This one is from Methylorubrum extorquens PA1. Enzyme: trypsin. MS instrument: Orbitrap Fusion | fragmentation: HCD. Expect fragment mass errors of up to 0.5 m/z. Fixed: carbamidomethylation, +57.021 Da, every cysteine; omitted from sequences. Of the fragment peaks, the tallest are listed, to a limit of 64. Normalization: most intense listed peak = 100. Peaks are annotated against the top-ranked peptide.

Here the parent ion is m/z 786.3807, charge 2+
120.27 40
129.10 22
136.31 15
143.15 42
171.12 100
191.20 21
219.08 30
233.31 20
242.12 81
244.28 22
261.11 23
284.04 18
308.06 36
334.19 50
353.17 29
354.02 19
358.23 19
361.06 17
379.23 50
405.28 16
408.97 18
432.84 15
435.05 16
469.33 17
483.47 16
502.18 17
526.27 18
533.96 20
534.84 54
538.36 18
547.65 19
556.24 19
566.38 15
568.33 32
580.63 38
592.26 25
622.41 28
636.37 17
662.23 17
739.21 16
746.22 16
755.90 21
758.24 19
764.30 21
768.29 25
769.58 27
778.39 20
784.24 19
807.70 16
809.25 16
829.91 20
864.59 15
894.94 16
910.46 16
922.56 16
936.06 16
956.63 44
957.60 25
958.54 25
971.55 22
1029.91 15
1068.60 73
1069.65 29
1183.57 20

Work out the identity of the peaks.
244.28: y2 +PK; 358.23: y3 +N; 622.41: y5 +TY; 971.55: y7 +WY; 1068.60: y8 +P; 534.84: y8^2; 1183.57: y9 +D; 171.12: b2 +AV; 242.12: b3 +A; 129.10: y1-H2O; 143.15: a2; 922.56: a8; 120.27: F immonium; 1069.65: y8 13C

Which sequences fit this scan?
AVAFDPWYTYNPK
Assignment confidence: almost certain

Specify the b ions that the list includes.
b2 and b3.

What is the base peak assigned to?
That's b2 at m/z 171.12, in other words the first 2 residues (AV), charge 1+.

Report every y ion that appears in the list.
y2, y3, y5, y7, y8 and y9.